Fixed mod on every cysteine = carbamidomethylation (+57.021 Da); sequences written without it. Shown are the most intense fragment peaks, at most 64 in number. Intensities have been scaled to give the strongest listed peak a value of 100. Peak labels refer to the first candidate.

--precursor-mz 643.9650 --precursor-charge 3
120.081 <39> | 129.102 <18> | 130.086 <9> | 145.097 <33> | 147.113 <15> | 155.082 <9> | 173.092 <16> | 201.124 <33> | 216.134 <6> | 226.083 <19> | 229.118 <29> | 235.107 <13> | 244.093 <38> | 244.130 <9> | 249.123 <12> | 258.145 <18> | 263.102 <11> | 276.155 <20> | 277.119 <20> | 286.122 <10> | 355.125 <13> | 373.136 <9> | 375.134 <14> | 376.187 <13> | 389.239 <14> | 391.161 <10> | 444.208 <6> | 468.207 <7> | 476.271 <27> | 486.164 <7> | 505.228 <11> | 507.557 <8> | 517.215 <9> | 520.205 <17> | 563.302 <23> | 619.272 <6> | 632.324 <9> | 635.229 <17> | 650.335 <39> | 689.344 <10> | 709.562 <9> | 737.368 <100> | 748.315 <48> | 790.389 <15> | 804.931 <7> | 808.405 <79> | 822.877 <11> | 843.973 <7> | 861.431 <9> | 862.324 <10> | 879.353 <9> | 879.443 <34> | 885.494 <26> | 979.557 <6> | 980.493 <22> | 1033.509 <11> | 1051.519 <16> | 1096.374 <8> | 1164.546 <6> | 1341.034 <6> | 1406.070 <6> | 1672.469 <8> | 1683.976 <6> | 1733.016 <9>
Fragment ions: 737.368 y7+, 808.405 y8+, 748.315 b6+, 120.081 F immonium, 650.335 y6+, 244.093 int. EN, 879.443 y9+, 145.097 int. AT-CO, 201.124 a2+, 229.118 b2+, 476.271 y4+, 563.302 y5+, 980.493 y10+, 276.155 y2+, 277.119 int. FE, 226.083 int. EN-H2O, 258.145 y2-H2O+, 129.102 y1-H2O+, 520.205 int. FENE, 173.092 int. AT, 1051.519 y11+, 790.389 y8-H2O+, 147.113 y1+, 389.239 y3+, 375.134 int. NEM, 355.125 int. ENE-H2O, 235.107 int. DF-CO, 376.187 b3+, 249.123 int. FE-CO, 1033.509 y11-H2O+, 505.228 b4+, 263.102 int. DF, 391.161 int. FEN, 862.324 b7-NH3+, 861.431 y9-H2O+, 244.130 int. ATA, 130.086 y1-NH3+, 155.082 int. AT-H2O, 632.324 y6-H2O+, 373.136 int. ENE, 879.353 b7+, 619.272 b5+, 1164.546 y12-H2O+
Ranked matches:
1. LDFENEMATAASSSSLEK (confidence 99%)
Modifications: none
Elemental formula: C80H128N20O33S
Theoretical neutral mass: 1928.8673 Da
Measured neutral mass: 1928.873 Da

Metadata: This one is from Homo sapiens. Sample conditions: clinical group: histologically normal; time: adult; material: gallbladder; extract: basic reversed-phase peptide fractionation; method: basic reversed-phase fractionation, LTQ Orbitrap Elite; fraction: 05. Fragmentation type: HCD.